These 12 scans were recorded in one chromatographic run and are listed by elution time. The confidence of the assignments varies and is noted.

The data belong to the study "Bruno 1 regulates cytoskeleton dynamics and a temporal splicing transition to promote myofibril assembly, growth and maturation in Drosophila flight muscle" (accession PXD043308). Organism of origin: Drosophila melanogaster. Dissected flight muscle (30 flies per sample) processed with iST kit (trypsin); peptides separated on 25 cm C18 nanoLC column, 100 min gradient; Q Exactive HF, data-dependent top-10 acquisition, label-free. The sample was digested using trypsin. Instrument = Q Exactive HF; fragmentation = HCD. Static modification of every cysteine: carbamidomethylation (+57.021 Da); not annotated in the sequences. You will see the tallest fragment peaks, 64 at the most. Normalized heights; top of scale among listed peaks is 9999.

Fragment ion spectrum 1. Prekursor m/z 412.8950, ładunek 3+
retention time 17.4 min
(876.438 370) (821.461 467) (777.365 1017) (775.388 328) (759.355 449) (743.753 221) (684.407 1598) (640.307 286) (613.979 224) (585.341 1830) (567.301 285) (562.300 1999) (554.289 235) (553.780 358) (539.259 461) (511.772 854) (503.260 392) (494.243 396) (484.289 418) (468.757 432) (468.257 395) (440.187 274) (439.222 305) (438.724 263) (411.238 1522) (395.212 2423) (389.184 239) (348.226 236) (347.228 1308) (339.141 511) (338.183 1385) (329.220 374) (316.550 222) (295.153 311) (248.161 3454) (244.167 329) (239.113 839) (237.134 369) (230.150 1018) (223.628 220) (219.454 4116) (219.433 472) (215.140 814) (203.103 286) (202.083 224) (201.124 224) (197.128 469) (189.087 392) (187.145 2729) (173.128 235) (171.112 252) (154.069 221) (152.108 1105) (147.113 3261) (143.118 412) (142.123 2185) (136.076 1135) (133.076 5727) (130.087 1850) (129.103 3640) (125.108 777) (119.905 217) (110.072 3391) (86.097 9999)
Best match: LTSNHVTHVTK 99%
Monoisotopic mass: 1235.6622 Da; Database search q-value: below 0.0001; Protein's organism: Drosophila melanogaster; Order not shown by the fragments: none
Peak annotations: [(147.11, "y1"), (248.16, "y2"), (347.23, "y3"), (484.29, "y4"), (585.34, "y5"), (684.41, "y6"), (821.46, "y7"), (411.24, "y7++"), (468.26, "y8++"), (511.77, "y9++"), (562.30, "y10++"), (215.14, "b2"), (129.10, "y1-H2O"), (130.09, "y1-NH3"), (230.15, "y2-H2O"), (329.22, "y3-H2O"), (503.26, "y9-NH3++"), (553.78, "y10-NH3++"), (197.13, "b2-H2O"), (187.15, "a2"), (173.13, "internal VT-CO"), (189.09, "internal TS"), (201.12, "internal VT"), (202.08, "internal SN"), (237.13, "internal HV"), (239.11, "internal TH"), (338.18, "internal HVT"), (339.14, "internal SNH"), (440.19, "internal TSNH"), (86.10, "immonium L/I"), (110.07, "immonium H"), (468.76, "y8++ isotope")]

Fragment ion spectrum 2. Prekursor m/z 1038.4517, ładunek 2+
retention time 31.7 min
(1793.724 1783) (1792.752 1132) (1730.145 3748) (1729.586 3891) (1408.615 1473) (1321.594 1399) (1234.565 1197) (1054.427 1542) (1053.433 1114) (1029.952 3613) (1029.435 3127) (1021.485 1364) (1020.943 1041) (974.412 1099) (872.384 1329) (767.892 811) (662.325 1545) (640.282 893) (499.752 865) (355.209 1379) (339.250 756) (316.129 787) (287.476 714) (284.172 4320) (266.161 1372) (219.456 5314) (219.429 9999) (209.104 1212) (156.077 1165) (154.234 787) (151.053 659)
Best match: WEQSHSSHNSYASGYAHK 90%
Monoisotopic mass: 2074.8882 Da; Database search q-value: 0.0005; Protein's organism: Drosophila melanogaster; Order not shown by the fragments: W1-E2, Q3-H5, H8-A12, S13-Y15, H17-K18
Peak annotations: [(284.17, "y2"), (355.21, "y3"), (662.33, "y6"), (1234.57, "y11"), (1321.59, "y12"), (1408.62, "y13"), (316.13, "b2"), (266.16, "y2-H2O"), (872.38, "y16-NH3++")]

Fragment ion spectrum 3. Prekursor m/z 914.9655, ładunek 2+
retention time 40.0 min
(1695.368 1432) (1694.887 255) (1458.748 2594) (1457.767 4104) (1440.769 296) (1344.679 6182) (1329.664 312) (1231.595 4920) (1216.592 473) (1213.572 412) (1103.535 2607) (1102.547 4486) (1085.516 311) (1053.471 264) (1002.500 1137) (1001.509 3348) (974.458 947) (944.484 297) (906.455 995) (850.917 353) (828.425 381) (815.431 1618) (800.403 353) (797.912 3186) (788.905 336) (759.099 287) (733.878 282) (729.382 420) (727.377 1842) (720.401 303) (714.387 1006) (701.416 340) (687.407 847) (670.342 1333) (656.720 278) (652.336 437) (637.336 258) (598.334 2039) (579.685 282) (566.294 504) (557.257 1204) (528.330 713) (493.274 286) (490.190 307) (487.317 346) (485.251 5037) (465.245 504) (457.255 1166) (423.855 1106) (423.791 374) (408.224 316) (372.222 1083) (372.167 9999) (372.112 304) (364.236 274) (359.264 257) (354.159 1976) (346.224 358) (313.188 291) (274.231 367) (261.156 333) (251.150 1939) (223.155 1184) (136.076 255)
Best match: AYHLLETGETGERPQK 99%
Monoisotopic mass: 1827.9115 Da; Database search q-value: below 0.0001; Protein's organism: Drosophila melanogaster; Order not shown by the fragments: A1-Y2, G11-E12, P14-K16
Peak annotations: [(372.22, "y3"), (528.33, "y4"), (714.39, "y6"), (815.43, "y7"), (944.48, "y8"), (1001.51, "y9"), (1102.55, "y10"), (1231.60, "y11"), (1344.68, "y12"), (1457.77, "y13"), (729.38, "y13++"), (797.91, "y14++"), (372.17, "b3"), (485.25, "b4"), (598.33, "b5"), (727.38, "b6"), (828.43, "b7"), (1085.52, "y10-NH3"), (1213.57, "y11-H2O"), (788.91, "y14-H2O++"), (354.16, "b3-H2O"), (457.26, "a4"), (906.46, "parent-NH3++"), (223.16, "internal HL-CO"), (251.15, "internal HL"), (364.24, "internal HLL"), (493.27, "internal HLLE"), (136.08, "immonium Y")]

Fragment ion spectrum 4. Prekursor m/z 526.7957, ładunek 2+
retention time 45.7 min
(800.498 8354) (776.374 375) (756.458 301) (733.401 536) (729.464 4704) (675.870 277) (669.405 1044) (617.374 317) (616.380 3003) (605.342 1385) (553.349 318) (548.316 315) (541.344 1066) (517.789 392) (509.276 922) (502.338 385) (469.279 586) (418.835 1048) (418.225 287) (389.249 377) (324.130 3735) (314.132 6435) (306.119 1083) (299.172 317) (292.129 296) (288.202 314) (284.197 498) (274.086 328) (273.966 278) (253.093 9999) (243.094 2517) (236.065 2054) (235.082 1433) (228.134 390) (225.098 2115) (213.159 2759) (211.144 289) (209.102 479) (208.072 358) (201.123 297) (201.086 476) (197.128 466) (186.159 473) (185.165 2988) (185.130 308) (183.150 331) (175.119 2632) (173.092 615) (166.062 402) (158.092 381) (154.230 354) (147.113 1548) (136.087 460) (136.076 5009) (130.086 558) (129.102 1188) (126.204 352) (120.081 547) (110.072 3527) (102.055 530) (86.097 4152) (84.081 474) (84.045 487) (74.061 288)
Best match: DHALNITLR 99%
Monoisotopic mass: 1051.5774 Da; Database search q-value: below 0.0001; Protein's organism: Drosophila melanogaster; Order not shown by the fragments: none
Peak annotations: [(175.12, "y1"), (288.20, "y2"), (389.25, "y3"), (502.34, "y4"), (616.38, "y5"), (729.46, "y6"), (800.50, "y7"), (469.28, "y8++"), (253.09, "b2"), (324.13, "b3"), (158.09, "y1-NH3"), (235.08, "b2-H2O"), (306.12, "b3-H2O"), (225.10, "a2"), (517.79, "parent-H2O++"), (185.13, "internal AL"), (209.10, "internal HA"), (228.13, "internal LN"), (299.17, "internal ALN"), (74.06, "immonium T"), (86.10, "immonium L/I"), (110.07, "immonium H")]

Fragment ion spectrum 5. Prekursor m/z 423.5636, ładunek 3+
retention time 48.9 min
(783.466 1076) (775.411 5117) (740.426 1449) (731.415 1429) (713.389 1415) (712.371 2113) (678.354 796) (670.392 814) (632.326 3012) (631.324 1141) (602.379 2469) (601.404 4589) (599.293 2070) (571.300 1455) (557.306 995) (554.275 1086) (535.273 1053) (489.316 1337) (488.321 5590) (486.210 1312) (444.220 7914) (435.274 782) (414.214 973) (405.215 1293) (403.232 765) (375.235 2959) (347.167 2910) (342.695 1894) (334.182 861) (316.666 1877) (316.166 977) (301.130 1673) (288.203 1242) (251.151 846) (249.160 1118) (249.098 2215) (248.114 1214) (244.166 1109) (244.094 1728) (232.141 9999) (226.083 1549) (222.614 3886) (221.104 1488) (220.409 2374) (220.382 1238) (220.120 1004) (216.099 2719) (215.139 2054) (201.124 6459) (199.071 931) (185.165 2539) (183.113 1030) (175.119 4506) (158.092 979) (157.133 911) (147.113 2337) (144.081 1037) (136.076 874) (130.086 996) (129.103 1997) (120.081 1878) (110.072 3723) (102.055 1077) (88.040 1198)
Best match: GQYHILLPDGR 99%
Monoisotopic mass: 1267.6673 Da; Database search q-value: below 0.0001; Protein's organism: Drosophila melanogaster; Order not shown by the fragments: G1-H4
Peak annotations: [(175.12, "y1"), (232.14, "y2"), (347.17, "y3"), (444.22, "y4"), (222.61, "y4++"), (557.31, "y5"), (670.39, "y6"), (783.47, "y7"), (486.21, "b4"), (599.29, "b5"), (712.37, "b6"), (158.09, "a2"), (571.30, "a5"), (414.21, "internal YHI"), (88.04, "immonium D"), (110.07, "immonium H"), (136.08, "immonium Y")]

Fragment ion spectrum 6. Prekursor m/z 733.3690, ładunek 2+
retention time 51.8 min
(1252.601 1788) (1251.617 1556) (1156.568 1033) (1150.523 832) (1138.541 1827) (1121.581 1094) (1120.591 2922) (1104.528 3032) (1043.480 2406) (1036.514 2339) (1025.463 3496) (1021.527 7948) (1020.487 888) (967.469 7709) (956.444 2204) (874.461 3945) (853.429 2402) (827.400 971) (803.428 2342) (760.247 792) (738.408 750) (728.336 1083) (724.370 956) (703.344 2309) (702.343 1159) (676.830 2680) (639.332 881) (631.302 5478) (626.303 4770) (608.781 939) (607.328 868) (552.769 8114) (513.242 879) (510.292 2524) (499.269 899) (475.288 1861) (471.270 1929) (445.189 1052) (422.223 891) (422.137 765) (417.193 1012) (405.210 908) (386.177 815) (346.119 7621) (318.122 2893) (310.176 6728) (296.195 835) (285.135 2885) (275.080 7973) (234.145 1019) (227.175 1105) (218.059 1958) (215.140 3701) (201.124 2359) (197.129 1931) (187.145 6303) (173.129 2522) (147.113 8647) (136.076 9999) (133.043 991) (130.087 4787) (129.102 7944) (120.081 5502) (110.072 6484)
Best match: ITFHNDVESLYK 99%
Monoisotopic mass: 1464.7249 Da; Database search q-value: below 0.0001; Order not shown by the fragments: none
Peak annotations: [(147.11, "y1"), (310.18, "y2"), (510.29, "y4"), (639.33, "y5"), (738.41, "y6"), (853.43, "y7"), (967.47, "y8"), (1104.53, "y9"), (552.77, "y9++"), (1251.62, "y10"), (626.30, "y10++"), (676.83, "y11++"), (215.14, "b2"), (499.27, "b4"), (728.34, "b6"), (827.40, "b7"), (956.44, "b8"), (1043.48, "b9"), (1156.57, "b10"), (129.10, "y1-H2O"), (130.09, "y1-NH3"), (197.13, "b2-H2O"), (1025.46, "b9-H2O"), (513.24, "b9-H2O++"), (1138.54, "b10-H2O"), (187.15, "a2"), (471.27, "a4"), (724.37, "parent-H2O++"), (173.13, "internal SL-CO"), (201.12, "internal SL"), (285.14, "internal FH"), (110.07, "immonium H"), (120.08, "immonium F"), (136.08, "immonium Y")]
Probably co-isolated: CGGAVFAAEQQLSK/2 at m/z 733.36, with b2 218.06, y2 234.15, b3 275.08, b4 346.12, b5 445.19, y4 475.29, y7 803.43, y8 874.46, y9 1021.53, y10 1120.59

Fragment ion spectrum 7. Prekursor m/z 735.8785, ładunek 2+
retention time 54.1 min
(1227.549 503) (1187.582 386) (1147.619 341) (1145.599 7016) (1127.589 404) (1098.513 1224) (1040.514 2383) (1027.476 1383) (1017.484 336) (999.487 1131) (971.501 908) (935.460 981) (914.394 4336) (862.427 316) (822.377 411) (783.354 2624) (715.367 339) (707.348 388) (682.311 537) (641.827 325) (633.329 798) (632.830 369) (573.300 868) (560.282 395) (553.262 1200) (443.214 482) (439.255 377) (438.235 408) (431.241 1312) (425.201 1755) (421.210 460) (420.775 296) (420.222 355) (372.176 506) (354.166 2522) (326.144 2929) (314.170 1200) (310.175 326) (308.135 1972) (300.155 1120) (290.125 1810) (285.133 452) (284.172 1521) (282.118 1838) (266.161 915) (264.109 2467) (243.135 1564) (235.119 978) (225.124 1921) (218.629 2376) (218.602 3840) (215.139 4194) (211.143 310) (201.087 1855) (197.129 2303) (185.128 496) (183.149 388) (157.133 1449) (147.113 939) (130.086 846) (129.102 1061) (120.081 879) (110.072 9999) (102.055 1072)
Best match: STHPLLDFEFHK 90%
Monoisotopic mass: 1469.7303 Da; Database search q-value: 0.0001; Protein's organism: Drosophila melanogaster; Order not shown by the fragments: S1-T2, P4-L5
Peak annotations: [(147.11, "y1"), (284.17, "y2"), (431.24, "y3"), (560.28, "y4"), (707.35, "y5"), (822.38, "y6"), (935.46, "y7"), (1145.60, "y9"), (573.30, "y9++"), (641.83, "y10++"), (326.14, "b3"), (1040.51, "b9"), (1187.58, "b10"), (129.10, "y1-H2O"), (130.09, "y1-NH3"), (266.16, "y2-H2O"), (1127.59, "y9-H2O"), (632.83, "y10-H2O++"), (633.33, "y10-NH3++"), (308.14, "b3-H2O"), (439.26, "internal PLLD"), (715.37, "internal PLLDFE"), (102.06, "immonium E"), (110.07, "immonium H"), (120.08, "immonium F")]
Probably co-isolated: ELEALMTEDQYK/2 at m/z 735.35, with b2 243.14, y2 310.18, b3 372.18, y3 438.24, b4 443.21, y4 553.26, y6 783.35, y7 914.39, y8 1027.48, y9 1098.51, y10 1227.55

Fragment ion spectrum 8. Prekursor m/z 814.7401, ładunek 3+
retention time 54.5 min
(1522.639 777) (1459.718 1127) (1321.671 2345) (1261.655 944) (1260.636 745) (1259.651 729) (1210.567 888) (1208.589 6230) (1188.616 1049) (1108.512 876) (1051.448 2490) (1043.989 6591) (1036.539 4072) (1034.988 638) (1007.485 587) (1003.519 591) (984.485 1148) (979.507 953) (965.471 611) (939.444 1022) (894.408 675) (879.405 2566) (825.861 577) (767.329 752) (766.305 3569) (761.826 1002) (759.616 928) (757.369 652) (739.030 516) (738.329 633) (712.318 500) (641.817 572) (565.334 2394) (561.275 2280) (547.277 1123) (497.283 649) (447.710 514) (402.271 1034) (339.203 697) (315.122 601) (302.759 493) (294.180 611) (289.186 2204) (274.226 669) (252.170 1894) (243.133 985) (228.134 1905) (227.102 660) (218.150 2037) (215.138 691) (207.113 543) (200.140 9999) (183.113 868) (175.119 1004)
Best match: NLKPEECLHIGDGPTTDYLAAK 99%
Monoisotopic mass: 2441.1897 Da; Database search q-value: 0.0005; Protein's organism: Drosophila melanogaster; Order not shown by the fragments: N1-L2, P4-L8, G11-D12, P14-D17, A21-K22
Peak annotations: [(218.15, "y2"), (289.19, "y3"), (402.27, "y4"), (565.33, "y5"), (979.51, "y9"), (1036.54, "y10"), (1208.59, "y12"), (1321.67, "y13"), (1043.99, "y19++"), (739.03, "y20+++"), (228.13, "b2"), (984.49, "b8"), (561.28, "b9++"), (939.44, "b17++"), (1034.99, "y19-H2O++"), (339.20, "b3-NH3"), (200.14, "a2"), (227.10, "internal PE")]

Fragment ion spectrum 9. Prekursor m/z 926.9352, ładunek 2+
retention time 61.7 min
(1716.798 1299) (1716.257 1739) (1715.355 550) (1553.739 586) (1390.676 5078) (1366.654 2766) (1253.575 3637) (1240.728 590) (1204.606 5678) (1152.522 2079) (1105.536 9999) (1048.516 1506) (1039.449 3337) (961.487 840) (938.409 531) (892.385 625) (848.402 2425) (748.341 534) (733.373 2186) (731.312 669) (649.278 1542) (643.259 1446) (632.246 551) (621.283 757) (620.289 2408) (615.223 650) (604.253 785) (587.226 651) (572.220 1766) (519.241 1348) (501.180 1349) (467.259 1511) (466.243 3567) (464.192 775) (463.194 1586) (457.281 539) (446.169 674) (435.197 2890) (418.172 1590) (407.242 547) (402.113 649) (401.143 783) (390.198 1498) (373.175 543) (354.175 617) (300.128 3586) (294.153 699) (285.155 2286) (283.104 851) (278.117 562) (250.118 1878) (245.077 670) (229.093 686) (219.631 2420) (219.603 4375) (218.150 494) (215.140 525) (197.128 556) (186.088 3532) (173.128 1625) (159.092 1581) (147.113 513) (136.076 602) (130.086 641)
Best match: ANNYWVGSIDLTENEK 90%
Monoisotopic mass: 1851.8639 Da; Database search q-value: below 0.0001; Protein's organism: Drosophila melanogaster; Order not shown by the fragments: A1-N2, N14-E15
Peak annotations: [(147.11, "y1"), (390.20, "y3"), (519.24, "y4"), (620.29, "y5"), (733.37, "y6"), (848.40, "y7"), (961.49, "y8"), (1048.52, "y9"), (1105.54, "y10"), (1204.61, "y11"), (1390.68, "y12"), (1553.74, "y13"), (186.09, "b2"), (300.13, "b3"), (463.19, "b4"), (649.28, "b5"), (748.34, "b6"), (130.09, "y1-NH3"), (373.18, "y3-NH3"), (283.10, "b3-NH3"), (446.17, "b4-NH3"), (632.25, "b5-NH3"), (731.31, "b6-NH3"), (435.20, "a4"), (197.13, "internal LT-H2O"), (215.14, "internal LT"), (229.09, "internal NN"), (464.19, "internal NYW"), (136.08, "immonium Y"), (159.09, "immonium W")]

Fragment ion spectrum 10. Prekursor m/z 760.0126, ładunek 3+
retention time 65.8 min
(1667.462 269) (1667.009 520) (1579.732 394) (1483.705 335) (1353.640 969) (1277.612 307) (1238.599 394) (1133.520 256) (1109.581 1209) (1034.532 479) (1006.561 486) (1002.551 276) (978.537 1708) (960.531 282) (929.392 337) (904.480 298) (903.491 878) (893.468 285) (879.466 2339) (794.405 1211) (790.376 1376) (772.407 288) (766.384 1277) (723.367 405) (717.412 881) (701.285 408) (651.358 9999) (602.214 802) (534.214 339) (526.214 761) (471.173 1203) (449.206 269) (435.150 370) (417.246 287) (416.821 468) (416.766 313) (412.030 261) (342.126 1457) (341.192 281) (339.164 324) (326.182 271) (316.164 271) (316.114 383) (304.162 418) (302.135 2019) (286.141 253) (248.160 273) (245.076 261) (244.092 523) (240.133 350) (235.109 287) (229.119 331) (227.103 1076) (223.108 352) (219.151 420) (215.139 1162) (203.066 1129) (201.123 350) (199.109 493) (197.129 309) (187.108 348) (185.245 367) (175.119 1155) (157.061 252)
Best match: SDVFSYPEDEMVLDPHLER 90%
Monoisotopic mass: 2277.0260 Da; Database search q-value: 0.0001; Protein's organism: Drosophila melanogaster; Order not shown by the fragments: S1-D2, S5-Y6, P7-E8, D9-E10, P15-H16
Peak annotations: [(175.12, "y1"), (304.16, "y2"), (417.25, "y3"), (651.36, "y5"), (326.18, "y5++"), (766.38, "y6"), (879.47, "y7"), (978.54, "y8"), (1109.58, "y9"), (1353.64, "y11"), (1579.73, "y13"), (790.38, "y13++"), (203.07, "b2"), (302.14, "b3"), (449.21, "b4"), (960.53, "y8-H2O"), (199.11, "internal PE-CO"), (201.12, "internal LD-CO"), (227.10, "internal PE"), (229.12, "internal LD"), (235.11, "internal FS"), (245.08, "internal ED"), (471.17, "internal PEDE"), (602.21, "internal PEDEM"), (701.29, "internal PEDEMV")]
Probably co-isolated: EINEMWDQIITK/2 at m/z 760.38, with y2 248.16, y6 717.41, y7 903.49, y8 1034.53, y10 1277.61

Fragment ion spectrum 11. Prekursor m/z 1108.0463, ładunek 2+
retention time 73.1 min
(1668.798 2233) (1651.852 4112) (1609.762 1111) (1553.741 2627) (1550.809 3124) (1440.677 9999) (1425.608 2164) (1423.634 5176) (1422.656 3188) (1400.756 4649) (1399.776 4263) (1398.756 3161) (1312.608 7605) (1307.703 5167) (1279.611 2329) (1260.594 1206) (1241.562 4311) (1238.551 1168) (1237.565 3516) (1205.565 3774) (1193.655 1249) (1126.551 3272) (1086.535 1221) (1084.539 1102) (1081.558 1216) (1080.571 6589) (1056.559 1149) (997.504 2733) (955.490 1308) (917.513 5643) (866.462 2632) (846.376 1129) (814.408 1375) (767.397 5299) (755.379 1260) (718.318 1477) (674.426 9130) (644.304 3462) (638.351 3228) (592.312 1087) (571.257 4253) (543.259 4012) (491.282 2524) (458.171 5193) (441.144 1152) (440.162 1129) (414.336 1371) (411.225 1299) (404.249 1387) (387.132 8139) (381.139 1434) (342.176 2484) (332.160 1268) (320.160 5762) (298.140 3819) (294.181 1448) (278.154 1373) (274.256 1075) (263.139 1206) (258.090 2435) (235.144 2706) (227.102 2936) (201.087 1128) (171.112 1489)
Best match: EAESFTGSVNLYGGEPLGIFK 90%
Monoisotopic mass: 2214.0845 Da; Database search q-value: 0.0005; Protein's organism: Drosophila melanogaster; Order not shown by the fragments: E1-A2, E3-F5, G7-V9, G13-E15, P16-I19, F20-K21
Peak annotations: [(294.18, "y2"), (674.43, "y6"), (917.51, "y9"), (1080.57, "y10"), (1193.66, "y11"), (1307.70, "y12"), (1550.81, "y15"), (1651.85, "y16"), (201.09, "b2"), (767.40, "y15-NH3++")]
Probably co-isolated: VYGLNNIQADEMVEFSSGLK/2 at m/z 1107.54, with b2 263.14, b3 320.16, y4 404.25, y5 491.28, y6 638.35, y8 866.46, y9 997.50, y10 1126.55, y11 1241.56, y12 1312.61, y14 1553.74

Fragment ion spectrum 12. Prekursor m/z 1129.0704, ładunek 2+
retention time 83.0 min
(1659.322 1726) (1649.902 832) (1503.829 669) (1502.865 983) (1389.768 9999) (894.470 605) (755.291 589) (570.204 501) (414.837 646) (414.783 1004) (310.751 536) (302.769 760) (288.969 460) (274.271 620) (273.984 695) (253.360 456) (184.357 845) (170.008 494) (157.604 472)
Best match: NACDFFIPLTALGYTSLTPR 60%; or other 40%
Peak annotations: [(894.47, "y8"), (1389.77, "y13"), (1502.87, "y14"), (1649.90, "y15"), (755.29, "b6"), (570.20, "internal CDFF")]